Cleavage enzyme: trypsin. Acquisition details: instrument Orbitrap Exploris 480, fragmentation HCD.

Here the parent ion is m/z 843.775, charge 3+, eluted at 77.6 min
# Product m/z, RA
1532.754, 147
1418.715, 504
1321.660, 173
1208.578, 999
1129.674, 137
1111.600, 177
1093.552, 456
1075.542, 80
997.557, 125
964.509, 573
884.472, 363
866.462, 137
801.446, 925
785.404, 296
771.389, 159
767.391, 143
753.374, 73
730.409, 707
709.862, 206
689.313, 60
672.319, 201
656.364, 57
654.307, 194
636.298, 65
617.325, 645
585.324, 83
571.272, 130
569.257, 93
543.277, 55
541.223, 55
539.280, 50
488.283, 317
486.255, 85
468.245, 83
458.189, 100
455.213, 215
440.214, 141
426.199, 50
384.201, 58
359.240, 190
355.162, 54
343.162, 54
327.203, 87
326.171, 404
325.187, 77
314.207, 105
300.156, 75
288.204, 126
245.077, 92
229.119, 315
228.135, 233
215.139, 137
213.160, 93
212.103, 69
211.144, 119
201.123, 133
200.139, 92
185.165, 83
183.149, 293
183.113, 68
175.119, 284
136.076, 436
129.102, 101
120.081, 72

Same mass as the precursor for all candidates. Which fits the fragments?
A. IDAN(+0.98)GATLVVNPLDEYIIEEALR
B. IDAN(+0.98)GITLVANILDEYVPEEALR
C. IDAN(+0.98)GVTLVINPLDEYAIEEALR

C. Count of matched b and y ions: 8 for A, 7 for B and 22 for C.

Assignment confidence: 0.95
Peak annotations: immonium Y 136.076, y_1+ 175.119, int PL-CO 183.149, int LV-CO 185.165, int IN-CO 200.139, a_2+ 201.123, int PL 211.144, int NP 212.103, int LV 213.160, int TL 215.139, int IN 228.135, b_2+ 229.119, int DE 245.077, y_2+ 288.204, b_3+ 300.156, int VTL 314.207, int INP 325.187, int PLD 326.171, int VIN 327.203, int AN(+0.98)GV 343.162, y_3+ 359.240, int NPLD 440.214, int PLDE 455.213, y_4+ 488.283, a_6+ 543.277, b_6+ 571.272, y_5+ 617.325, b_7-H2O+ 654.307, b_7+ 672.319, int PLDEYA 689.313, y_12++ 709.862, y_6+ 730.409, b_8-H2O+ 767.391, b_8+ 785.404, y_7+ 801.446, b_9-H2O+ 866.462, b_9+ 884.472, y_8+ 964.509, b_10+ 997.557, y_9-H2O+ 1075.542, y_9+ 1093.552, b_11+ 1111.600, y_10+ 1208.578, y_11+ 1321.660, y_12+ 1418.715, y_13+ 1532.754